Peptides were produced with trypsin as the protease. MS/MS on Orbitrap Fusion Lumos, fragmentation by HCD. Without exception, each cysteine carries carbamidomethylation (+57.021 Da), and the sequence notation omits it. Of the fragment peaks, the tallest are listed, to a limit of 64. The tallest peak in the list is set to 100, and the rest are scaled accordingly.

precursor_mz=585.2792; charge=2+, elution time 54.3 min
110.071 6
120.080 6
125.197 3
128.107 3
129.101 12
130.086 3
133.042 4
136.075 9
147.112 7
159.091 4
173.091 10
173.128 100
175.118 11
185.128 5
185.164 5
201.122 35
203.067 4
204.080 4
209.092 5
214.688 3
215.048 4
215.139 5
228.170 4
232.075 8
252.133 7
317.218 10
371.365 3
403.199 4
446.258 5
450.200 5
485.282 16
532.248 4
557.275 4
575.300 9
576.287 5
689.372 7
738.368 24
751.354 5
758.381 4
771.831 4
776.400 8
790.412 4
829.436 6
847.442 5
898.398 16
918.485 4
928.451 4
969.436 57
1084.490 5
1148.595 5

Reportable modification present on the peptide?
No.

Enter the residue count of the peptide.
The peptide is 10 residues long.

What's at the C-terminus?
K, lysine.

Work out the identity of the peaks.
- y1, 147.112
- y3, 317.218
- y4, 446.258
- y5, 575.300
- y6, 738.368
- y7, 898.398
- y8, 969.436
- b2, 201.122
- y1-H2O, 129.101
- y1-NH3, 130.086
- a2, 173.128
- internal IA, 185.128
- internal AC-CO, 204.080
- internal AC, 232.075
- imm C(cam), 133.042
- imm Y, 136.075

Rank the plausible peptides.
1. SIACYEEGLK [0.99]

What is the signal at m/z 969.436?
m/z 969.436 is y8: the last 8 residues (ACYEEGLK), charge 1+.

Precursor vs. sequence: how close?
The theoretical m/z is 585.2790, which gives an error of +0.4 ppm.

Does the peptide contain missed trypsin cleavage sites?
No, none.